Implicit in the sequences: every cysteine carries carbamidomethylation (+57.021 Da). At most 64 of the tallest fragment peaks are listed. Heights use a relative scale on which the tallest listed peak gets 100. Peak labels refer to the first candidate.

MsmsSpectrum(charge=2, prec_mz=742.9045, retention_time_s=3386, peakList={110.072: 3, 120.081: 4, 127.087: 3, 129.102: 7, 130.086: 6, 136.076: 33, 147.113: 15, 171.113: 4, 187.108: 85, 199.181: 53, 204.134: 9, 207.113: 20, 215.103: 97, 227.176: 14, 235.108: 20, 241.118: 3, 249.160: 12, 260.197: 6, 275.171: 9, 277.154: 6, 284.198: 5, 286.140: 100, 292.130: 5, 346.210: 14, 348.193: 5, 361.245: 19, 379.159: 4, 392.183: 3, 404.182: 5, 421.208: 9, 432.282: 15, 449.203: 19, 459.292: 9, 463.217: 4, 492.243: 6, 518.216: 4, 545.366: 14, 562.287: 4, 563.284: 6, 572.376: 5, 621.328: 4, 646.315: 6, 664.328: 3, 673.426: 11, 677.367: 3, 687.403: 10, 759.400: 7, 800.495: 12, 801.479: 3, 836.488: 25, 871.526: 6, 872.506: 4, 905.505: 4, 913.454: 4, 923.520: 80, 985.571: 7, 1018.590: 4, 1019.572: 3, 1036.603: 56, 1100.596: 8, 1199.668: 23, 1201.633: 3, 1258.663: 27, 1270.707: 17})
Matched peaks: 147.113 is y1 | 260.197 is y2 | 361.245 is y3 | 432.282 is y4 | 545.366 is y5 | 673.426 is y6 | 836.488 is y7 | 923.520 is y8 | 1036.603 is y9 | 1199.668 is y10 | 1270.707 is y11 | 215.103 is b2 | 286.140 is b3 | 449.203 is b4 | 562.287 is b5 | 129.102 is y1-H2O | 130.086 is y1-NH3 | 905.505 is y8-H2O | 1018.590 is y9-H2O | 1019.572 is y9-NH3 | 187.108 is a2 | 421.208 is a4 | 171.113 is internal-VA | 207.113 is internal-AY-CO | 235.108 is internal-AY | 249.160 is internal-YL-CO | 277.154 is internal-YL | 292.130 is internal-YQ | 348.193 is internal-AYL | 379.159 is internal-SYQ | 492.243 is internal-LSYQ | 136.076 is immonium Y
Call: DVAYLSYQLATIK, probability 99%
Modifications: none; Formula: C69H109N15O21; Calculated mass: 1483.7922 Da; Share of listed intensity explained: 74%; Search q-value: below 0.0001; Protein match: DNA polymerase I (polA, A0A6L9JLA7); Position in protein: 241-253; Observed mass: 1483.794 Da; Residues whose order the peaks leave open: D1-V2
Likely co-fragmented peptide: LIGTDNALDIIAAGK, charge 2, m/z 742.92; its peaks: 204.134 is y2 | 227.176 is b2 | 275.171 is y3 | 284.198 is b3 | 346.210 is y4 | 459.292 is y5 | 572.376 is y6 | 687.403 is y7 | 800.495 is y8 | 871.526 is y9 | 913.454 is b9 | 985.571 is y10 | 1100.596 is y11 | 1201.633 is y12 | 1258.663 is y13

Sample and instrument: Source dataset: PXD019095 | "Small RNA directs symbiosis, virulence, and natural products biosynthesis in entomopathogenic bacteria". Sample species: Photorhabdus laumondii. Proteins were proteolysed with trypsin. Acquisition instrument: Q Exactive.